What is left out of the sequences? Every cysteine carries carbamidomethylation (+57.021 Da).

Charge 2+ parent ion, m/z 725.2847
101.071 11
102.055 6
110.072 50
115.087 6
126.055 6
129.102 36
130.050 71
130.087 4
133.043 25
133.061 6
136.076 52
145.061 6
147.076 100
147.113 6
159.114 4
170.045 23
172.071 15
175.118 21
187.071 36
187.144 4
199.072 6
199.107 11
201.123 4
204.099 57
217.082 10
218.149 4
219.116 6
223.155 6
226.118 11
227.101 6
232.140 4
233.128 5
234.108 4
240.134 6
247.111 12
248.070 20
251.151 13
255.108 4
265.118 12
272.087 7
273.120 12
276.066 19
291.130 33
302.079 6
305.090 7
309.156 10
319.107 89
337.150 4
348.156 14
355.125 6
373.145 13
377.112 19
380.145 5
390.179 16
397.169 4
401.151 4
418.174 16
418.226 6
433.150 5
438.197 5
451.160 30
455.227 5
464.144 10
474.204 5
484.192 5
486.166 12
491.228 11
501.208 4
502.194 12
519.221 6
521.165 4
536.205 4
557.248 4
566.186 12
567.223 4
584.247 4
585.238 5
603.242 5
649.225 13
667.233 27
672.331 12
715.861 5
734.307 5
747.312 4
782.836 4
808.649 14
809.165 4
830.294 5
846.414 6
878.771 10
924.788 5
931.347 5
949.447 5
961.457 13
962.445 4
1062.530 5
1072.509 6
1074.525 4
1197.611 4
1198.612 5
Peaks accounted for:
147.076,y1
204.099,y2
291.130,y3
451.160,y4
566.186,y5
667.233,y6
830.294,y7
931.347,y8
172.071,b2
319.107,b3
418.174,b4
519.221,b5
130.050,y1-NH3
187.071,y2-NH3
273.120,y3-H2O
433.150,y4-H2O
649.225,y6-H2O
255.108,b3-CH4SO
302.079,b3-NH3
401.151,b4-NH3
455.227,b5-CH4SO
501.208,b5-H2O
502.194,b5-NH3
603.242,b6-NH3
390.179,a4
491.228,a5
145.061,SG internal
199.072,TD-H2O internal
201.123,VT internal
217.082,TD internal
219.116,M[Oxidation]V-CO internal
247.111,M[Oxidation]V internal
248.070,CS internal
265.118,TY internal
276.066,DC internal
305.090,CSG internal
348.156,M[Oxidation]VT internal
377.112,TDC internal
380.145,YTD internal
464.144,TDCS internal
101.071,imm(Q)
133.043,imm(C(cam))
136.076,imm(Y)
Plausible peptides: {"GNM[Oxidation]VTTYTDCSGQ": "high"}
Modified residues: oxidation on M3
Molecular formula: C56H88N16O25S2
Error: +0.0 ppm
Share of listed intensity explained: 65%
Backbone bonds with an ion: 11 of 12
Protein match: DnaJ homolog subfamily B member 9 (DNAJB9, Q9UBS3)
Residues: 211-223
Taxon: Homo sapiens
Precursor neutral mass: 1448.555 Da

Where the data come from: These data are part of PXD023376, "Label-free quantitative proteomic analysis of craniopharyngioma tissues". The sample was prepared from Homo sapiens. The sample: material: tumor tissue; clinical group: adamantinomatous craniopharyngioma. Protease for the digest: trypsin. Precursors were fragmented using HCD; instrument: Q Exactive Plus.